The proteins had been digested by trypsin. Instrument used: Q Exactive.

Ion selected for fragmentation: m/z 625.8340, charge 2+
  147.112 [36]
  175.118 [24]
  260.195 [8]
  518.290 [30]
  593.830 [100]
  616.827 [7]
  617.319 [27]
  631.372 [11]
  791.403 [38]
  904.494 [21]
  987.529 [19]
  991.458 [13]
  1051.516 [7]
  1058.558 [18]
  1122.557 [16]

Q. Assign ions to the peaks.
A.
147.112	y1
260.195	y2
518.290	y6
593.830	precursor-CH4SO++
616.827	precursor-H2O++
617.319	precursor-NH3++
631.372	y7
791.403	y8
904.494	y9
991.458	b10
1051.516	y10
1058.558	y11-CH4SO
1122.557	y11

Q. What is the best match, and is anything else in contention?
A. KAM[+15.9949]IC[+57.0215]IGGGSIK (0.99)